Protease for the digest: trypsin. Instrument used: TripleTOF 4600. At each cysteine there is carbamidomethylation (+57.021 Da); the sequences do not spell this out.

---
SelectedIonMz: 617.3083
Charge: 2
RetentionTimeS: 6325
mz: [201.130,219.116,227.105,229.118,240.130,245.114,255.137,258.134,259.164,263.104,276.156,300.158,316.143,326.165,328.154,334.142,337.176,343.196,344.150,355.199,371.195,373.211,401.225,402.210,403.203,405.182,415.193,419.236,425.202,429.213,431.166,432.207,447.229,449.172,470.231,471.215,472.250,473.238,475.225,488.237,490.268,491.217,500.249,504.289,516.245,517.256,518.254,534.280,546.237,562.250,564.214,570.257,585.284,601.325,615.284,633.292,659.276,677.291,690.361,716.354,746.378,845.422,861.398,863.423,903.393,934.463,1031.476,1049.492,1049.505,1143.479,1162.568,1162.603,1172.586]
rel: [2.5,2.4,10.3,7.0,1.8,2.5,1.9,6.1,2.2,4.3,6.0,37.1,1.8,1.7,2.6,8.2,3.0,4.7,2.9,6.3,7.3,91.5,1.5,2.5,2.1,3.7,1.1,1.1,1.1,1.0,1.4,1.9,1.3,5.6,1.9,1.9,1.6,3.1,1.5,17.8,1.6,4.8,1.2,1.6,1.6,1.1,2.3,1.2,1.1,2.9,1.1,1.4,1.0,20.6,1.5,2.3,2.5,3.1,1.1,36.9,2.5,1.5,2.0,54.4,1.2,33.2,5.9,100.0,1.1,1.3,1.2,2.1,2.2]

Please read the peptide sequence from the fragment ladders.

The precursor m/z of 617.3083 at charge 2+ translates to a neutral mass of 1232.602 Da.

Stepping through the y ions from the C-terminus, beginning from water plus a proton (19.018):
y2 276.156: +257.138 = a gap, perhaps E + K, or R + T
y3 373.211: +97.055 = P
y4 488.237: +115.026 = D
y5 601.325: +113.088 = L/I
y6 716.354: +115.029 = D
y7 863.423: +147.069 = F
y8 934.463: +71.040 = A
y9 1049.492: +115.029 = D
y10 1162.568: +113.076 = L/I
Last y ion to MH+: 71.04 = A

b series | from N-terminus | start H+ (1.007):
b 300.158: +299.151 = a gap, perhaps L/I + W
b 371.195: +71.037 = A
b 633.292: +262.097 = a gap, perhaps D + F, or M + M
b 746.378: +113.086 = L/I
b 861.398: +115.020 = D
From the last b ion up to MH+ less water: 354.20 = a gap (residues unknown)

From these steps alone: ALDAFDLDP[257.138]. Read L as L or I.

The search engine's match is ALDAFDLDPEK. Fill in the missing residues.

- EK: calculated 257.138, observed 257.138
Its calculated mass is 1232.592 Da, and the precursor gives 1232.602.

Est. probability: 99%
Identified fragments: 276.156 = y2 | 373.211 = y3 | 488.237 = y4 | 601.325 = y5 | 716.354 = y6 | 863.423 = y7 | 432.207 = y7 2+ | 934.463 = y8 | 1049.492 = y9 | 1162.568 = y10 | 300.158 = b3 | 371.195 = b4 | 633.292 = b6 | 746.378 = b7 | 861.398 = b8 | 355.199 = y3-H2O | 470.231 = y4-H2O | 471.215 = y4-NH3 | 845.422 = y7-H2O | 1031.476 = y9-H2O | 516.245 = y9-H2O 2+ | 500.249 = b5-H2O | 615.284 = b6-H2O | 219.116 = int. AF | 227.105 = int. PE | 229.118 = int. LD | 263.104 = int. FD | 334.142 = int. DAF | 344.150 = int. DLD | 447.229 = int. LDAF | 449.172 = int. DAFD | 491.217 = int. FDLD